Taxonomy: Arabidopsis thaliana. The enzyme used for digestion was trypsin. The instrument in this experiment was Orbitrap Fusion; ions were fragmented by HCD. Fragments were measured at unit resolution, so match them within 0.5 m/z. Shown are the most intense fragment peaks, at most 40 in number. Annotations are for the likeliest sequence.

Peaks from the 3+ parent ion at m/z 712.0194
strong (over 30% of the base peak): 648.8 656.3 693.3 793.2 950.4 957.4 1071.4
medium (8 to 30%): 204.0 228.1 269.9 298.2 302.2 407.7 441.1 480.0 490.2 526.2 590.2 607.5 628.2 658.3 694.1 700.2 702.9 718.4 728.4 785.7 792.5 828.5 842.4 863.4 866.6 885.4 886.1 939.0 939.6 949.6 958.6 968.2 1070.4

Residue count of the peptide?
A total of 20 residues.

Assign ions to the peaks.
  204.0 y2
  693.3 y6
  792.5 y7
  863.4 y8
  950.4 y9
  656.3 b6
  842.4 b8
  957.4 b9
  1070.4 b10
  958.6 b9 13C

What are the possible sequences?
LREGSIGEDLNSAVM[+15.9949]ENVGK - 99%

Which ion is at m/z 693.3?
Peak m/z 693.3 -> y6: the last 6 residues (MENVGK), charge 1+.

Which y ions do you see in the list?
y2, y6, y7, y8 and y9.

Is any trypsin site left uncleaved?
1, C-terminal to R2.

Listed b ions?
b6, b8, b9 and b10.